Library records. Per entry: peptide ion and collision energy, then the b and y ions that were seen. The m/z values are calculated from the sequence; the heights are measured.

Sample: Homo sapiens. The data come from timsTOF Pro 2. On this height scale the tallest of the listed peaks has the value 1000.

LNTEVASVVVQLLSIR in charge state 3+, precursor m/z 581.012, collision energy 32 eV
375.235=569 "y_3"
488.319=995 "y_4"
601.403=511 "y_5"
628.330=984 "b_6"
715.362=644 "b_7"
729.462=479 "y_6"
814.430=1000 "b_8"
828.530=606 "y_7"
927.599=739 "y_8"

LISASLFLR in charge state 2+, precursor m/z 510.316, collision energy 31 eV
548.355=753 "y_4"
635.388=874 "y_5"
706.425=1000 "y_6"
793.457=804 "y_7"
906.541=430 "y_8"

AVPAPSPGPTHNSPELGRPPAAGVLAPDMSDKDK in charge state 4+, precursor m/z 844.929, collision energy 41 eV
390.235=792 "y_3"
468.211=996 "y_8++"
503.729=1000 "y_9++"
505.262=606 "y_4"
523.287=440 "b_6"
592.294=866 "y_5"
638.316=528 "y_12++"
723.334=565 "y_6"
838.361=843 "y_7"
935.414=546 "y_8"
1006.451=287 "y_9"
1082.557=514 "y_21++"
1126.564=681 "b_12"
1221.648=389 "b_26++"
1615.799=46 "b_33++"

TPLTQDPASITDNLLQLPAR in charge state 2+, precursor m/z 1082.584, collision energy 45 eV
343.209=786 "y_3"
456.293=1000 "y_4"
584.352=542 "y_5"
656.325=673 "b_6"
697.436=631 "y_6"
1140.637=702 "y_10"
1340.753=363 "y_12"

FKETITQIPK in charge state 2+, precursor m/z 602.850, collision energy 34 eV
244.166=587 "y_2"
276.171=609 "b_2"
357.250=701 "y_3"
405.213=482 "b_3"
485.308=91 "y_4"
506.261=515 "b_4"
586.356=332 "y_5"
619.345=566 "b_5"
699.440=453 "y_6"
720.393=522 "b_6"
800.488=690 "y_7"
848.451=591 "b_7"
929.530=1000 "y_8"
961.535=420 "b_8"
1057.625=405 "y_9"

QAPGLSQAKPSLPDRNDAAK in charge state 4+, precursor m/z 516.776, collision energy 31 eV
337.683=560 "y_6++"
443.723=451 "y_8++"
500.265=587 "y_9++"
518.257=500 "y_5"
533.288=1000 "b_11++"
554.293=283 "b_6"
592.307=472 "y_11++"
656.354=755 "y_12++"
674.358=510 "y_6"
691.873=469 "y_13++"
789.385=503 "y_7"
799.418=171 "y_15++"
884.471=469 "y_17++"
886.438=385 "y_8"
888.455=315 "b_17++"
1183.607=280 "y_11"

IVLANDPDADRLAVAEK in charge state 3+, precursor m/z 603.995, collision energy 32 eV
213.160=378 "b_2"
276.155=256 "y_2"
326.244=205 "b_3"
347.193=275 "y_3"
397.281=197 "b_4"
486.777=273 "y_9++"
517.298=97 "y_5"
592.817=641 "y_11++"
626.351=153 "b_6"
650.331=205 "y_12++"
707.352=216 "y_13++"
723.404=172 "b_7"
742.871=517 "y_14++"
786.483=122 "y_7"
799.413=1000 "y_15++"
838.430=263 "b_8"
848.947=183 "y_16++"
972.547=84 "y_9"
1024.495=172 "b_10"
1087.574=143 "y_10"
1184.627=227 "y_11"

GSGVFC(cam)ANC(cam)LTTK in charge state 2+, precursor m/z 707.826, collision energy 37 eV
248.160=595 "y_2"
301.151=270 "b_4"
349.208=460 "y_3"
448.219=433 "b_5"
462.292=433 "y_4"
608.250=206 "b_6"
622.323=322 "y_5"
736.366=613 "y_6"
793.330=190 "b_8"
807.403=1000 "y_7"
953.360=353 "b_9"
967.434=650 "y_8"
1066.444=301 "b_10"
1114.502=276 "y_9"
1167.492=365 "b_11"
1270.592=362 "y_11"

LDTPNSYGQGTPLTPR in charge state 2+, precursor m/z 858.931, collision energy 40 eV
272.172=1000 "y_2"
373.219=718 "y_3"
583.356=806 "y_5"
628.294=724 "b_6"
684.404=929 "y_6"
741.425=859 "y_7"
791.357=729 "b_7"
869.484=65 "y_8"
926.505=224 "y_9"
1089.569=424 "y_10"
1176.601=477 "y_11"
1387.696=406 "y_13"

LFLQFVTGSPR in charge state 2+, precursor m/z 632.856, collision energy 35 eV
261.160=392 "b_2"
359.204=675 "y_3"
416.225=431 "y_4"
517.273=396 "y_5"
616.341=1000 "y_6"
649.371=346 "b_5"
763.410=671 "y_7"
891.468=678 "y_8"
1004.552=187 "y_9"

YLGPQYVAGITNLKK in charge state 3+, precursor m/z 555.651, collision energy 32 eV
275.208=199 "y_2"
277.155=311 "b_2"
302.195=324 "y_5++"
334.176=242 "b_3"
387.248=182 "y_7++"
388.292=175 "y_3"
422.766=299 "y_8++"
431.229=161 "b_4"
472.300=308 "y_9++"
502.335=363 "y_4"
553.832=151 "y_10++"
559.287=979 "b_5"
603.382=683 "y_5"
617.861=220 "y_11++"
666.388=354 "y_12++"
694.898=385 "y_13++"
716.466=335 "y_6"
722.351=706 "b_6"
751.440=423 "y_14++"
773.488=717 "y_7"
821.419=235 "b_7"
844.525=1000 "y_8"
892.456=54 "b_8"
943.594=263 "y_9"
949.478=197 "b_9"
1106.657=308 "y_10"
1234.715=139 "y_11"

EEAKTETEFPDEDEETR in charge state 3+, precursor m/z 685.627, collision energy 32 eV
259.092=209 "b_2"
395.185=184 "b_7++"
405.209=206 "y_3"
459.706=171 "b_8++"
495.704=1000 "y_8++"
533.240=147 "b_9++"
534.252=127 "y_4"
559.272=156 "b_5"
569.238=186 "y_9++"
581.767=249 "b_10++"
649.279=191 "y_5"
688.315=135 "b_6"
761.315=70 "b_13++"
778.321=198 "y_6"
789.362=153 "b_7"
893.348=219 "y_7"
918.405=397 "b_8"
990.401=291 "y_8"
1065.474=72 "b_9"
1137.469=132 "y_9"